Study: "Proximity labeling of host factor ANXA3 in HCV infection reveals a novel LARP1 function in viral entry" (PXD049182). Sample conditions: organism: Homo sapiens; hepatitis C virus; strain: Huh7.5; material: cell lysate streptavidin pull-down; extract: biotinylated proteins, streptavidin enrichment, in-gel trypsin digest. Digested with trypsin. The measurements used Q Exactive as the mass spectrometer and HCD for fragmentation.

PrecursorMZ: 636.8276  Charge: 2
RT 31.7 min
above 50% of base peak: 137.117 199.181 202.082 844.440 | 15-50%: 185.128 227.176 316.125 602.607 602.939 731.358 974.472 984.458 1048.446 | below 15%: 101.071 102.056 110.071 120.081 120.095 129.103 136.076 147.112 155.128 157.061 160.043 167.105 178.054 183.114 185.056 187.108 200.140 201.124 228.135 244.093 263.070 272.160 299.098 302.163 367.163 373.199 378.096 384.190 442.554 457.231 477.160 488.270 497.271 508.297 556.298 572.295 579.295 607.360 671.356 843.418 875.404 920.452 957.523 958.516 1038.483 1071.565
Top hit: SNNIINETTTR(+10), probability 0.99
Formula: C44[13C]6H87N13[15N]4O21; Theoretical neutral mass: 1271.6345 Da; Precursor mass error: +4.8 ppm; Intensity explained: 30%; Cleavages seen: 6 of 10
Assignments: 185.13 = y1; 488.27 = y4; 731.36 = y6; 844.44 = y7; 957.52 = y8; 1071.57 = y9; 202.08 = b2; 316.13 = b3; 185.06 = b2-17; 299.10 = b3-17; 102.06 = E immonium